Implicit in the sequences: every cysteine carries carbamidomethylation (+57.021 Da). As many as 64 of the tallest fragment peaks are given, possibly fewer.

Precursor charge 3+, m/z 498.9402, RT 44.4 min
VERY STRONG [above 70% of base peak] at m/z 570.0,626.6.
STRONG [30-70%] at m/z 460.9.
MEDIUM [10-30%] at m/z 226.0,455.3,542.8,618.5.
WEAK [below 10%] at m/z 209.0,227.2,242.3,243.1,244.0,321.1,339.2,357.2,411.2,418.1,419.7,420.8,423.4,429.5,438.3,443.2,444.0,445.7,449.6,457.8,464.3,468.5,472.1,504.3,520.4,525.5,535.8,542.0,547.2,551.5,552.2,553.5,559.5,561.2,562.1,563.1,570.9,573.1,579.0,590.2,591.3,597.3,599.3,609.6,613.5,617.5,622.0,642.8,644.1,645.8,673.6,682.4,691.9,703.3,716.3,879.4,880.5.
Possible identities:
#1 DKIYYNRPGKQL, 0.99
Theoretical neutral mass: 1493.7991 Da
Precursor error: -0.2 ppm
Residues the ladder does not order: Y5-K10, Q11-L12
Peaks accounted for: b2-H2O at 226.0, b2 at 244.0, b3-H2O at 339.2, b3 at 357.2, b11³⁺ or y11-NH3³⁺ at 455.3, y11³⁺ at 460.9, b4 at 520.4, y9-NH3²⁺ or y9-H2O²⁺ at 561.2, y9²⁺ at 570.0, b10²⁺ at 618.5, y10²⁺ at 626.6

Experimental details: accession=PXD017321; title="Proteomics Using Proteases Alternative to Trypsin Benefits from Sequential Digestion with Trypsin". Sample origin: Schizosaccharomyces pombe OY26. Conditions of this sample: strain: oy26; material: whole cell lysate; extract: in-gel digest with AspN. Peptides were generated by digestion with Asp-N. Instrument: LTQ Orbitrap Elite (fragmentation by CID). Fragment m/z values are accurate only to about 0.5.